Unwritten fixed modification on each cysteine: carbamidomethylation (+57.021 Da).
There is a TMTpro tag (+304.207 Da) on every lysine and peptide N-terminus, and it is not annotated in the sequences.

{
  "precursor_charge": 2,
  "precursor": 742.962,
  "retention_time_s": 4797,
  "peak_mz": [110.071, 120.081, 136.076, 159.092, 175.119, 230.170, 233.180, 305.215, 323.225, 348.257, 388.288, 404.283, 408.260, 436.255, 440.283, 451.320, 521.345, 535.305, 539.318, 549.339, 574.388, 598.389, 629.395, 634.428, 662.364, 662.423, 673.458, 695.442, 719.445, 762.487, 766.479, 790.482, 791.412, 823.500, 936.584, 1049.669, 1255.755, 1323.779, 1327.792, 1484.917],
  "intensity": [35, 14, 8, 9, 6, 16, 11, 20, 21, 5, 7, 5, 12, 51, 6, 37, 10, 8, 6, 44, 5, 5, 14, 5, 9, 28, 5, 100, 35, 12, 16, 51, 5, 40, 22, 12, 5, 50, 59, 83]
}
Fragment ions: 451.320 [y1 +K], 598.389 [y2 +F], 695.442 [y3 +P], 766.479 [y4 +A], 823.500 [y5 +G], 936.584 [y6 +I], 1049.669 [y7 +I], 436.255 [b1 +M], 549.339 [b2 +I], 662.423 [b3 +I], 719.445 [b4 +G], 790.482 [b5 +A], 408.260 [a1], 521.345 [a2], 634.428 [a3], 762.487 [a5], 1484.917 [precursor], 120.081 [immonium F], 305.215 [tag ion]
ID: MIIGAPFK (confidence 99%)
Modified residues: only the fixed ones
Elemental formula: C58[13C]14H119N11[15N]4O15S
Matched intensity: 67%
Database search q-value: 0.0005
Precursor neutral mass: 1483.909 Da
Peptide ends: one end was not made by the enzyme
Order not fixed by the main ion series: none

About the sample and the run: This sample is of Rattus norvegicus origin. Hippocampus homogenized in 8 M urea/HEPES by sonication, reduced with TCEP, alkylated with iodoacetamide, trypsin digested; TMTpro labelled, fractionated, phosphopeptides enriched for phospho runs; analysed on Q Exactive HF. Experimental condition: material: hippocampus; time: aged (70 weeks old at start); tmt mix: ethanol gavage and water gavage rats; fraction: 1. Protease: trypsin. Measured on Q Exactive HF.